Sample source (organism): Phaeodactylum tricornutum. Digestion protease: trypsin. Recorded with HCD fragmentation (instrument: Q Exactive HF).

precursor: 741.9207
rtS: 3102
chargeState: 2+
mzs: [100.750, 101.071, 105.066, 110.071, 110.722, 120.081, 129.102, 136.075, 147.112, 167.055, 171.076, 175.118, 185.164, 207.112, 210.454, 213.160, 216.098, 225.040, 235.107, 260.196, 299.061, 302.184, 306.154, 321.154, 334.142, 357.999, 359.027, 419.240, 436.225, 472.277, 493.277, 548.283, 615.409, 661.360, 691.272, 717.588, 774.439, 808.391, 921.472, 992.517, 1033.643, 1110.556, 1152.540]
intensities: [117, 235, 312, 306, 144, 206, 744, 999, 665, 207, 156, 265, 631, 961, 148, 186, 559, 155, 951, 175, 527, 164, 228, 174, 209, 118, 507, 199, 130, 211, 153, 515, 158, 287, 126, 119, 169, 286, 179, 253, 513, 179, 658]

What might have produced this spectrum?
YASQPAHIEIILK
ID confidence: high, 99%

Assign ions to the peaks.
101.07 [immonium Q]; 110.07 [immonium H]; 129.10 [y1-H2O]; 136.08 [immonium Y]; 147.11 [y1]; 207.11 [a2]; 235.11 [b2]; 260.20 [y2]; 306.15 [int(PAH)]; 419.24 [int(PAHI)]; 493.28 [int(HIEI)]; 548.28 [int(PAHIE)]; 615.41 [y5]; 1033.64 [y9]; 1110.56 [b10]

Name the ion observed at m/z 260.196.
The annotation at m/z 260.196 is y2, which stands for the last 2 residues (LK), charge 1+.

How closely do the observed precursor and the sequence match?
The deviation from the calculated m/z of 741.9194 is +1.8 ppm.

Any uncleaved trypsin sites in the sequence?
None were missed.